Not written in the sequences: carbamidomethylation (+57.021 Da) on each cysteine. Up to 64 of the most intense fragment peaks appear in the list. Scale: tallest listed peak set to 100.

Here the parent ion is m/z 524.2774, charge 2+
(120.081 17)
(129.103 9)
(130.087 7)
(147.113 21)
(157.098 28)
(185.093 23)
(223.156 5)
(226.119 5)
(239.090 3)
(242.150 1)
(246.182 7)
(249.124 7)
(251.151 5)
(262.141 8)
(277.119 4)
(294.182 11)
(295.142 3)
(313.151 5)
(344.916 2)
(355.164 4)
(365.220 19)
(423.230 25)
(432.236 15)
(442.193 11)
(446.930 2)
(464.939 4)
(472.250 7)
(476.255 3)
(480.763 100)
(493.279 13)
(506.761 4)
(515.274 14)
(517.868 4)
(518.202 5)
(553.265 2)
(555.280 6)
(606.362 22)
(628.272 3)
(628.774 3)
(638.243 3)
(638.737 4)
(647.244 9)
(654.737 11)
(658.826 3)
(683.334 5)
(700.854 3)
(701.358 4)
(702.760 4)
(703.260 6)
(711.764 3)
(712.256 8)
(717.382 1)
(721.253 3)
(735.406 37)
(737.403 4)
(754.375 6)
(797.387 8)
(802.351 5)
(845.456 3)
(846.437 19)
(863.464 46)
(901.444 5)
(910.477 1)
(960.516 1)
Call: SPQELQAFK
Match confidence: 0.99
Lower-ranked matches: n/a
Chemical formula: C47H74N12O15 | Calculated mass: 1046.5397 Da | Share of listed intensity explained: 77% | Bonds covered: 8 of 8 | Measured neutral mass: 1046.540 Da
Peak labels: 120.081 imm(F), 129.103 y1-H2O, 130.087 y1-NH3, 147.113 y1, 157.098 a2, 185.093 b2, 226.119 int PQ, 242.150 int LQ, 294.182 y2, 295.142 b3-H2O, 313.151 b3, 355.164 int PQE, 365.220 y3, 423.230 y7-H2O^2, 432.236 y7^2, 442.193 b4, 472.250 y8-NH3^2, 476.255 y4-NH3, 480.763 y8^2, 493.279 y4, 515.274 p-H2O^2, 555.280 b5, 606.362 y5, 683.334 b6, 735.406 y6, 754.375 b7, 845.456 y7-H2O, 846.437 y7-NH3, 863.464 y7, 901.444 b8, 960.516 y8

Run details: Species of origin: Homo sapiens. Acquired with HCD fragmentation.